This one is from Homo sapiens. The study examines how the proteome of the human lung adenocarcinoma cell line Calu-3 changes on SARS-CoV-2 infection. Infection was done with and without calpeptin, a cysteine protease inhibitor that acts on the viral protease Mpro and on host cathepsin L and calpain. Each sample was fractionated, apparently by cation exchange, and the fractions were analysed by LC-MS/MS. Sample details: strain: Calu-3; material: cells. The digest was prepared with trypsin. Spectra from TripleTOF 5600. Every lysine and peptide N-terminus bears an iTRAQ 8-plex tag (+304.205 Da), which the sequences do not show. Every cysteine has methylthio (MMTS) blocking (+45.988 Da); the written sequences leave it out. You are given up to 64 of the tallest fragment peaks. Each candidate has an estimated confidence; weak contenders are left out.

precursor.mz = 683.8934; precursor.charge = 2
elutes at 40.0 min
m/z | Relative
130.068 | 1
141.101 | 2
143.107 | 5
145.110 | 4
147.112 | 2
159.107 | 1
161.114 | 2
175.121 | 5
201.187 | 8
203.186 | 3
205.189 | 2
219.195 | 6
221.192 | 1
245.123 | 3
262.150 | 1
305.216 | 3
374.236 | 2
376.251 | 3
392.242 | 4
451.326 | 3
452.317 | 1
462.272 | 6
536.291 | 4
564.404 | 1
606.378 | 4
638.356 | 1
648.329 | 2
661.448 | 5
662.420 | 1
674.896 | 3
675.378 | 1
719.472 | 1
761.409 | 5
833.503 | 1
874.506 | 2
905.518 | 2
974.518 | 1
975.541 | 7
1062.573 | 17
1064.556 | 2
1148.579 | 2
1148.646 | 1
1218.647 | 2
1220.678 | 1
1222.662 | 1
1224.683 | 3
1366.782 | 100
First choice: STIIGESISR, probability 0.99
Modified residues: only the fixed ones | Calculated monoisotopic mass: 1365.7770 Da | Precursor mass error: -3.5 ppm | Intensity explained: 60% | Bond coverage: 7 of 9 | Taxon: Homo sapiens | Observed mass: 1365.772 Da | Stretches of unproven order: G5-E6, S7-I8
Explained peaks:
* 175.121 = y1
* 245.123 = y2-NH3
* 262.150 = y2
* 392.242 = b1
* 462.272 = y4
* 606.378 = b3
* 648.329 = y6
* 674.896 = p-H2O++
* 675.378 = p-NH3++
* 719.472 = b4
* 761.409 = y7
* 874.506 = y8
* 905.518 = b6
* 975.541 = y9
* 1366.782 = p